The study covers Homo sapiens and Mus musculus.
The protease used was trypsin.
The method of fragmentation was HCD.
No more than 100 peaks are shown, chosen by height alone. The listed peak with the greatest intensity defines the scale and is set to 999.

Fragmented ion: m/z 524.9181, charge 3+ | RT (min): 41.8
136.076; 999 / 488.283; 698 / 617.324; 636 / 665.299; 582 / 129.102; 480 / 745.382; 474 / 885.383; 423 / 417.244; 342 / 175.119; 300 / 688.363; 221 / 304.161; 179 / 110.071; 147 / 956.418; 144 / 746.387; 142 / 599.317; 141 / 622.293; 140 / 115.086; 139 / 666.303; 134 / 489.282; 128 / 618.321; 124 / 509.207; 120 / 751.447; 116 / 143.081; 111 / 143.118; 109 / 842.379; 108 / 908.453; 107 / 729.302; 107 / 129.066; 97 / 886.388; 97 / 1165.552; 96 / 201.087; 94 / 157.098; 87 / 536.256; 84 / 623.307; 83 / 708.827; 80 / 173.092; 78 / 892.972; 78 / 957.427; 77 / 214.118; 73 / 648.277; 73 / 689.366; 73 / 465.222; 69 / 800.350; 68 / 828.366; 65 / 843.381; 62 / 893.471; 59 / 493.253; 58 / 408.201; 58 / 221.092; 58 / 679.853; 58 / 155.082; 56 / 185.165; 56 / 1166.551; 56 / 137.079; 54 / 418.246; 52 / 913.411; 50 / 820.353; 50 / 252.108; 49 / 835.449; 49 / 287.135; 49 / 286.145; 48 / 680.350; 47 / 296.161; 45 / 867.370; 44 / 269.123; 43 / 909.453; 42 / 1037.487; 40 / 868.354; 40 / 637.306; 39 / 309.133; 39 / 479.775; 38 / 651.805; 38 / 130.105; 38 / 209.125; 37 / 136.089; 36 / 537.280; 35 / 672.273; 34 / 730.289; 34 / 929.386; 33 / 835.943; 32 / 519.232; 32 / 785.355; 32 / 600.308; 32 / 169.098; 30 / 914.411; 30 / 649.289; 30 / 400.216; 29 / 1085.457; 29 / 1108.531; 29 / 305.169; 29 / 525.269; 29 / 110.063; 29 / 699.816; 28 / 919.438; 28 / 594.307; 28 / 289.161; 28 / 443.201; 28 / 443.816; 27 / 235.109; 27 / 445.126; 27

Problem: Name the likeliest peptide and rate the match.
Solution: [+43.0058]-IGGHGAEYGAEALER, 85%

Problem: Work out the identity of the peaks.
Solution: 136.076 imm(Y); 488.283 y4; 617.324 y5; 665.299 b7; 129.102 a1; 745.382 y7; 885.383 b9; 417.244 y3; 175.119 y1; 688.363 y6; 304.161 y2; 110.071 imm(H); 956.418 b10; 746.387 y7 M+1; 599.317 y5-H2O; 666.303 b7 M+1; 489.282 y4 M+1; 908.453 y8; 129.066 GA internal; 886.388 b9 M+1; 1165.552 y11; 201.087 AE internal; 157.098 b1; 536.256 b6; 708.827 y14 2+; 173.092 AE-CO internal; 957.427 b10 M+1; 214.118 b2; 689.366 y6 M+1; 465.222 b5; 828.366 b8; 408.201 b4; 221.092 YG internal; 1166.551 y11 M+1; 137.079 imm(Y) M+1; 418.246 y3 M+1; 252.108 GGH internal; 287.135 y2-NH3; 867.370 b9-H2O; 909.453 y8 M+1; 1037.487 y9; 637.306 a7; 309.133 GGHG internal; 651.805 y12 2+; 130.105 a1 M+1; 209.125 y3 2+; 400.216 y3-NH3; 1085.457 b11; 1108.531 y10; 699.816 b14 2+; 443.201 b9 2+

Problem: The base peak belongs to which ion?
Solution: The peak at m/z 136.076 is assigned to imm(Y), which represents the immonium ion of tyrosine.

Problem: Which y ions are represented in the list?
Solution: y1, y2, y3, y4, y5, y6, y7, y8, y9, y10, y11, y12 and y14.

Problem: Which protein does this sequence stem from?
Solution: Hemoglobin subunit alpha (Hba, P01942, Mus musculus), residues 18 to 32 (shared; other genes: 6).

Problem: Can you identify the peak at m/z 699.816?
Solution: mz=699.816; ion=b14 2+; description=the first 14 residues (IGGHGAEYGAEALE), charge 2+